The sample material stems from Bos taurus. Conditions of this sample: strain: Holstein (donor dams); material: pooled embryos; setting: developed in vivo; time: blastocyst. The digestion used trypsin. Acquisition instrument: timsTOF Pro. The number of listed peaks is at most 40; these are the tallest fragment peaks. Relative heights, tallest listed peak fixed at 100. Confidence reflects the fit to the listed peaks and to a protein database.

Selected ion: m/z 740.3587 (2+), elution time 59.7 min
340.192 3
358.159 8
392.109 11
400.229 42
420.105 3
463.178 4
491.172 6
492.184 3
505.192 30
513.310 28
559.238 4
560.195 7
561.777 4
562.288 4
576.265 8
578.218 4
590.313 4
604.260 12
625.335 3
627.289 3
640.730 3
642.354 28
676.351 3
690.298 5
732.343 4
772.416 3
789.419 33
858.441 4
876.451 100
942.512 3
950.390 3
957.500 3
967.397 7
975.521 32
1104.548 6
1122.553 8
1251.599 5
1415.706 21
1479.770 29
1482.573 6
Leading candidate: IDEM(ox)VSFELPQR
ID confidence: 99%
Mods: oxidation on M4
Mass error: -3.2 ppm
Matched intensity: 74%
Bonds covered: 8 of 11
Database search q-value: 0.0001
Precursor neutral mass: 1478.703 Da
Peak annotations:
b3	358.159
int. DEM(ox)	392.109
y3	400.229
b4	505.192
y4	513.310
y9²⁺	561.777
a5	576.265
b5	604.260
y5	642.354
y6	789.419
y7-H2O	858.441
y7	876.451
y8-H2O	957.500
b8	967.397
y8	975.521
y9-H2O	1104.548
y9	1122.553
y10	1251.599